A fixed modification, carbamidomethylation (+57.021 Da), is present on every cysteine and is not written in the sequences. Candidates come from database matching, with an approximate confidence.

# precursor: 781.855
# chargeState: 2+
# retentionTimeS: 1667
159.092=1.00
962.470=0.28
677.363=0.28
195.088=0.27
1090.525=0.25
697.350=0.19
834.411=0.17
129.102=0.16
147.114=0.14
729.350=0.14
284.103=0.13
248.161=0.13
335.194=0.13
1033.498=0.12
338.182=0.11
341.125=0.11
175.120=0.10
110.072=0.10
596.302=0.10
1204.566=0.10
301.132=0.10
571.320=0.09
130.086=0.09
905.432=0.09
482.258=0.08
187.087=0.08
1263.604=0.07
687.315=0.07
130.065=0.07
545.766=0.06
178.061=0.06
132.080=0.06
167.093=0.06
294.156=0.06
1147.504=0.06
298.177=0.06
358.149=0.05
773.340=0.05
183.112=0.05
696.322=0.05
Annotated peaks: {"y1 +K": 147.114, "y2 +T": 248.161, "y3 +S": 335.194, "y4 +F": 482.258, "y5 +N": 596.302, "y6 +T": 697.350, "y7 +H": 834.411, "y8 +A": 905.432, "y9 +G": 962.470, "y10 +A": 1033.498, "y11 +G": 1090.525, "y11^2": 545.766, "y12 +N": 1204.566, "y1-H2O": 129.102, "y1-NH3": 130.086, "y13-NH3^2": 687.315, "b3-H2O": 341.125, "precursor-NH3^2": 773.340, "internal-WNG": 358.149, "H immonium": 110.072, "W immonium": 159.092}
Likeliest peptide: GDWNGAGAHTNFSTK
Estimated probability: 0.99
Modifications: none
Chemical formula: C67H95N21O23
Calculated mass: 1561.6910 Da
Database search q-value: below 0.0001
Protein: Glutamine synthetase (OGH68_09730, A0ABY6I683)
Location: 223-237

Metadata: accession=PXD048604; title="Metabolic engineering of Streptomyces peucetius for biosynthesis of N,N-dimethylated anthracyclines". Sampled organism(s): Streptomyces peucetius subsp. caesius. Cleavage enzyme: trypsin. For these measurements the instrument was Q Exactive HF and fragmentation was done by HCD.